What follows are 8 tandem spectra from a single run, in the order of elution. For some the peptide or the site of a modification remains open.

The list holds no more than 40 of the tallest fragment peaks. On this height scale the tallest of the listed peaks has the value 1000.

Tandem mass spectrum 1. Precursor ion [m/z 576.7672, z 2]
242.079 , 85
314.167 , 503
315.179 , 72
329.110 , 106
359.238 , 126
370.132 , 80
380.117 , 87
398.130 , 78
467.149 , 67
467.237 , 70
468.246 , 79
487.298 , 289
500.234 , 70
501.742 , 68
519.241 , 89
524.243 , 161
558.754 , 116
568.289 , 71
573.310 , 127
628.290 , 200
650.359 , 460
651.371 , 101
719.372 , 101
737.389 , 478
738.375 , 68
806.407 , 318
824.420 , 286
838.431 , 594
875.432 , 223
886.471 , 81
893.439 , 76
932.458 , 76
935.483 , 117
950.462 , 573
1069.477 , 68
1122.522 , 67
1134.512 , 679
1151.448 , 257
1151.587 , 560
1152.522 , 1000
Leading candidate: DSGS[-18.0106]SSYQIAR
Certainty: moderate
Alternatives: DSGSS[-18.0106]SYQIAR, very weak
Localization is not certain.
Peak assignments (best match):
329.110 b4
359.238 y3
398.130 b5-H2O
487.298 y4
650.359 y5
719.372 y6-H2O
737.389 y6
806.407 y7-H2O
824.420 y7
875.432 y8-H2O
893.439 y8
932.458 y9-H2O
950.462 y9
1152.522 prec

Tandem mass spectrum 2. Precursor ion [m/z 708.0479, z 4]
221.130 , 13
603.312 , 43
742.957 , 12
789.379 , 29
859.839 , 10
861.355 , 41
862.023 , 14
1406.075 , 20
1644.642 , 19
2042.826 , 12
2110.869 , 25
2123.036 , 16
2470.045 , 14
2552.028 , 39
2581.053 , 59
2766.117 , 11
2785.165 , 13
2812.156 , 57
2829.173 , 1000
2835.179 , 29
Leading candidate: TFIC[+57.0215]SEKEEDAGPTNHWADPVEMK, carrying a calcium ion in place of two protons (+37.947 Da) at an undetermined site
Certainty: weak
Alternatives: none close
Peak assignments:
221.130 a2
603.312 y5
742.957 b19^3+
789.379 y7
2552.028 b22
2581.053 y22
2829.173 prec

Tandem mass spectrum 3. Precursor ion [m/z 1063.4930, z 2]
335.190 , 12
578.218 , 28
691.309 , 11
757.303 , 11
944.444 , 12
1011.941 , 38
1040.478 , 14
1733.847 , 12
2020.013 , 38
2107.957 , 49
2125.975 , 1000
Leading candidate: NYDNAITNYLGHQSAESTK
Certainty: strong
Alternatives: none close
Peak assignments:
335.190 y3
578.218 b5
691.309 b6
944.444 y9
1733.847 y16
2125.975 prec

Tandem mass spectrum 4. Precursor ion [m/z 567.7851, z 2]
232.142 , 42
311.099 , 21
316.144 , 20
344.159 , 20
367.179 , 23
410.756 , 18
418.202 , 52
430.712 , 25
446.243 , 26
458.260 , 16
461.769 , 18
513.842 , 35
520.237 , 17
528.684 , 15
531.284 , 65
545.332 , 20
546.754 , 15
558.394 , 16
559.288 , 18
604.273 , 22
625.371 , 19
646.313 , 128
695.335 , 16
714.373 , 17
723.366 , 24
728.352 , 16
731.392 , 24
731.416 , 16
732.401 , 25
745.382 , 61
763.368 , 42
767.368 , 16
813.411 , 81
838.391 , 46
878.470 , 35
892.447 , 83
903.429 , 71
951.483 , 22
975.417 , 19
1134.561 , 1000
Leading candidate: no peptide assigned

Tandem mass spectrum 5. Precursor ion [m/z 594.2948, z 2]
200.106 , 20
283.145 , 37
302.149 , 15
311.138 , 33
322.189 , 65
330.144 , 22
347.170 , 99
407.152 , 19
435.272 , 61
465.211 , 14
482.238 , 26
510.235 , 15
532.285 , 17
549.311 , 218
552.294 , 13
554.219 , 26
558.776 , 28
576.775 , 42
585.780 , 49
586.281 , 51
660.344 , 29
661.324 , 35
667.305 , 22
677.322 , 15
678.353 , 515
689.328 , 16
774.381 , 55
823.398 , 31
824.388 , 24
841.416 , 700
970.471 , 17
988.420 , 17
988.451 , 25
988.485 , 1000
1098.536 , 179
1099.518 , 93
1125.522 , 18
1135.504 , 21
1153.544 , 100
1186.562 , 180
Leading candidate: AQFYENLFR
Certainty: very strong
Alternatives: none close
Peak assignments:
200.106 b2
283.145 int FY-CO
311.138 int FY
322.189 y2
330.144 b3-NH3
347.170 b3
407.152 int YEN
435.272 y3
482.238 a4
510.235 b4
532.285 y4-NH3
549.311 y4
558.776 y8^2+
585.780 prec-NH3^2+
586.281 prec-NH3^2+ 13C
660.344 y5-H2O
661.324 y5-NH3
678.353 y5
823.398 y6-H2O
824.388 y6-NH3
841.416 y6
970.471 y7-H2O
988.485 y7
1098.536 y8-H2O
1099.518 y8-NH3

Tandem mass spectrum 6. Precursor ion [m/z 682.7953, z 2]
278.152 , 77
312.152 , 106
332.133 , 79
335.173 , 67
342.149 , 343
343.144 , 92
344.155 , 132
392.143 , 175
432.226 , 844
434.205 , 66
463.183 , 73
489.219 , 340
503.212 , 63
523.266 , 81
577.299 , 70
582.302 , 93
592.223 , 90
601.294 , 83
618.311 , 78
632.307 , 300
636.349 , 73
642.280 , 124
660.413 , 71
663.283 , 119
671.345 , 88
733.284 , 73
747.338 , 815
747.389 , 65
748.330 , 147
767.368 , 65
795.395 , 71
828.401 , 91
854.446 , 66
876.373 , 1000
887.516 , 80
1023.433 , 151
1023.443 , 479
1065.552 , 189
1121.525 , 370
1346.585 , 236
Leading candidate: C[+39.9949]VVFEDAEPGMK
Certainty: moderate
Alternatives: none close
Peak assignments:
278.152 y2
335.173 y3
342.149 b3
392.143 int FED
432.226 y4
463.183 int FEDA
489.219 b4
632.307 y6
733.284 b6
747.338 y7
876.373 y8
1023.443 y9

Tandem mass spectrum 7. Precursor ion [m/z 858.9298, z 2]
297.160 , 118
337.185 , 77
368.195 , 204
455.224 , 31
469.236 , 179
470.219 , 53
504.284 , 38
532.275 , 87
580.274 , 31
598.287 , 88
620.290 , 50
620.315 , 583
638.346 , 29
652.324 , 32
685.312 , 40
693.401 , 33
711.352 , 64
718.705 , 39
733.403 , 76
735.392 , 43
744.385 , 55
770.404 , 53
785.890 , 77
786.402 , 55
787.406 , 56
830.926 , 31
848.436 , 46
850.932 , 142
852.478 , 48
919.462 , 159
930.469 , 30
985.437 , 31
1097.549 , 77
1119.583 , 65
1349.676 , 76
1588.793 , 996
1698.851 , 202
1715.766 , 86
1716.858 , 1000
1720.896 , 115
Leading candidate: GAPAATESIADLPWW[+3.9949]K
Certainty: moderate
Alternatives: GAPAATESIADLPW[+3.9949]WK, very weak
Localization is not certain.
Peak assignments (best match):
297.160 b4
337.185 y2
368.195 b5
469.236 b6
580.274 b7-H2O
598.287 b7
620.315 y4
685.312 b8
733.403 y5
785.890 y14-H2O^2+
786.402 y14-NH3^2+
848.436 y6
919.462 y7
1097.549 b12
1119.583 y9
1349.676 y11
1588.793 y14
1716.858 prec

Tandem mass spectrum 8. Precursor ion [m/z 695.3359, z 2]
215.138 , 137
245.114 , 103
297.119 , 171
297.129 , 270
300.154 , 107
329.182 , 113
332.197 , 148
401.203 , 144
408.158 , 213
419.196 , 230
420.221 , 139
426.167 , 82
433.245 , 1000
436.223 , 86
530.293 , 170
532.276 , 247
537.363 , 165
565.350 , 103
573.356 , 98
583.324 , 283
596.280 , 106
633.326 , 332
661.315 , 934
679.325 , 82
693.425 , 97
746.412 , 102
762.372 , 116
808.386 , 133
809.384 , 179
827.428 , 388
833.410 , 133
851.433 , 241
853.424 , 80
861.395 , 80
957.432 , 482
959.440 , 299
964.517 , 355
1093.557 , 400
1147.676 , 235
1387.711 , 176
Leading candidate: AFITPYTGIEFM
Certainty: very strong
Alternatives: none close
Peak assignments:
215.138 int IT
297.129 y2
300.154 int GIE
332.197 b3
401.203 int TGIE
408.158 y3-H2O
426.167 y3
433.245 b4
530.293 b5
532.276 int PYTGI
596.280 y5
661.315 int PYTGIE
679.325 y6-H2O
833.410 b8-H2O
851.433 b8
957.432 y8
964.517 b9
1093.557 b10

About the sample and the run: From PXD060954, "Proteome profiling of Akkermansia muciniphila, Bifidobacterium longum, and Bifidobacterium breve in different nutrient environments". This one is from Akkermansia muciniphila ATCC BAA-835. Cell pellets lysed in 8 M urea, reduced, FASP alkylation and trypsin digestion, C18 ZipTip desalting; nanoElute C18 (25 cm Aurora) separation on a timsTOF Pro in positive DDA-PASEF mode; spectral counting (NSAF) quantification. Experimental condition: strain: ATCC BAA-835; treatment: monoculture; medium: BHI base medium; material: cell pellet; time: 24 h. The sample was digested using trypsin. Note that the instrument was timsTOF Pro.